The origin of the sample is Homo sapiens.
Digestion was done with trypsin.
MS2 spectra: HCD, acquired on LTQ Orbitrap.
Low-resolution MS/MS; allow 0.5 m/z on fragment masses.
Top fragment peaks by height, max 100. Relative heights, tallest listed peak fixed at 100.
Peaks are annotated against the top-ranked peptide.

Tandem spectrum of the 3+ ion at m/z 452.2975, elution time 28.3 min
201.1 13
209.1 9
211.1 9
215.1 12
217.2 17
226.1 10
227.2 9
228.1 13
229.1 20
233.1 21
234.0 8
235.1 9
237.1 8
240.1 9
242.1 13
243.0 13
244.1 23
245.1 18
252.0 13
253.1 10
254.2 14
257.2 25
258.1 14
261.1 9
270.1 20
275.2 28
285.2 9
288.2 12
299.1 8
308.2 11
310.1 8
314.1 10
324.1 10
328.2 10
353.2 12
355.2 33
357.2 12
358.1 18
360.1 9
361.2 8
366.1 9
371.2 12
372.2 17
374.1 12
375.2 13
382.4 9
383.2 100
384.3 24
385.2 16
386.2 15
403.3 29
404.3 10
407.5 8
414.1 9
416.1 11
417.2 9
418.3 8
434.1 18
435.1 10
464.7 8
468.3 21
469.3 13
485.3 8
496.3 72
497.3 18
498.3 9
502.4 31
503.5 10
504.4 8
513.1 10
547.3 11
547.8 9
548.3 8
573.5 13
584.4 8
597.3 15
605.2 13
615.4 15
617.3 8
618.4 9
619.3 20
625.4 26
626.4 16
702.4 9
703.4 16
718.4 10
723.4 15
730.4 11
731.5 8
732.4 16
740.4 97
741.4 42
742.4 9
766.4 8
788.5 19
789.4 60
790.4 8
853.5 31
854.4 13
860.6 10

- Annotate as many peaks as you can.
  257.2 -> y2-H2O; 270.1 -> b2; 275.2 -> y2; 299.1 -> y5-H2O²⁺; 308.2 -> y5²⁺; 355.2 -> a3; 383.2 -> b3; 384.3 -> b3+i; 403.3 -> y3; 404.3 -> y3+i; 496.3 -> b4; 497.3 -> b4+i; 502.4 -> y4; 503.5 -> y4+i; 615.4 -> y5; 625.4 -> b5; 730.4 -> y6; 740.4 -> b6; 741.4 -> b6+i; 853.5 -> b7; 854.4 -> b7+i

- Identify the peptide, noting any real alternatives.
  #1 RLLLEDLVKKK 0.99

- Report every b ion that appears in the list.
  b2, b3, b4, b5, b6 and b7.